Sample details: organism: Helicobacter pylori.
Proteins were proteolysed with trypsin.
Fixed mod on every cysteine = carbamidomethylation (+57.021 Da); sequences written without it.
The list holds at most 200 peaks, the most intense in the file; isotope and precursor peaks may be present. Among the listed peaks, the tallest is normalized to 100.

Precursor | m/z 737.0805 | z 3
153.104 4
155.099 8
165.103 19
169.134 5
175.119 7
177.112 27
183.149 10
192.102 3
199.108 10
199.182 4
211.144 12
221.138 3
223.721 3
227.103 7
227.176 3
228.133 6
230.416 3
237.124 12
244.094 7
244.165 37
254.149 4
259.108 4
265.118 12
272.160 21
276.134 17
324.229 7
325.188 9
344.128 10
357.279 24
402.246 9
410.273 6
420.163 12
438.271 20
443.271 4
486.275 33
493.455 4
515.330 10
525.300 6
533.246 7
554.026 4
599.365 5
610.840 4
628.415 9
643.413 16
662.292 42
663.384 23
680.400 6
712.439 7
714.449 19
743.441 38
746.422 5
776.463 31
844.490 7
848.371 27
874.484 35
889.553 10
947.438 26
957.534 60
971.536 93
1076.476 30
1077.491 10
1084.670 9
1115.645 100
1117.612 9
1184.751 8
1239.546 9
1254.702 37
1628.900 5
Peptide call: FQPILLNEPSINEALQ(deam)ILR (very likely)
Precursor mass error: +1.9 ppm
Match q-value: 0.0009
Species: Helicobacter pylori
Fragment matches: 175.119 [y1], 259.108 [b2-17], 276.134 [b2], 486.275 [b4], 643.413 [y5], 712.439 [b6], 714.449 [y6], 957.534 [y8], 1254.702 [y11]